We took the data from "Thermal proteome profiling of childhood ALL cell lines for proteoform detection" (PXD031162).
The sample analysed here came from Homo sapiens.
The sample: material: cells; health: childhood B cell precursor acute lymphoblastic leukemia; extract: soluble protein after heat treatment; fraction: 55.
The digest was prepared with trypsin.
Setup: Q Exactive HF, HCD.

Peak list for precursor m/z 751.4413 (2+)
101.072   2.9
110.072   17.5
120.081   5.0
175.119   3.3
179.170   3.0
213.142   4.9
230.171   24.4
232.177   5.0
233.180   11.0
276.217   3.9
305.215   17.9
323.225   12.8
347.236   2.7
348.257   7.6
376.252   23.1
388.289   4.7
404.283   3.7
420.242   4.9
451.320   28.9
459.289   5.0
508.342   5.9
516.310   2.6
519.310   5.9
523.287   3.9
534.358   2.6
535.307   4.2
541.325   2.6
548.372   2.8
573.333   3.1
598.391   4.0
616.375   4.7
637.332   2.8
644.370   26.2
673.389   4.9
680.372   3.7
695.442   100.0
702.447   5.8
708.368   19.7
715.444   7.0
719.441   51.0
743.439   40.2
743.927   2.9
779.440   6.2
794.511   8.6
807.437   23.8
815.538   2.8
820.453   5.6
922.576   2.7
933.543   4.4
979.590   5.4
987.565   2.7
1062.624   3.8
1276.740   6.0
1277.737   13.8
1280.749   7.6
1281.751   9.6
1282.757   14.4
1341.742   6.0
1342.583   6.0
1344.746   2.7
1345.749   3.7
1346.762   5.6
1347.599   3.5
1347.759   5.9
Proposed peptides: {"(tmtpro)-AM(ox)GGAVPFK(tmtpro)": "99%"}
Elemental formula: C56[13C]14H114N12[15N]4O17S; Bonds covered: 8 of 8; Residues whose order the peaks leave open: none
Peak assignments:
| m/z | ion |
|---|---|
| 120.081 | imm F |
| 305.215 | intact tag |
| 348.257 | a1 |
| 376.252 | b1 |
| 451.320 | y1 |
| 459.289 | b2-CH4SO |
| 516.310 | b3-CH4SO |
| 523.287 | b2 |
| 573.333 | b4-CH4SO |
| 598.391 | y2 |
| 637.332 | b4 |
| 644.370 | b5-CH4SO |
| 680.372 | a5 |
| 695.442 | y3 |
| 708.368 | b5 |
| 719.441 | precursor-CH4SO^2 |
| 743.439 | b6-CH4SO |
| 779.440 | a6 |
| 794.511 | y4 |
| 807.437 | b6 |
| 922.576 | y6 |
| 979.590 | y7 |
| 987.565 | b8-CH4SO |
| 1062.624 | y8-CH4SO |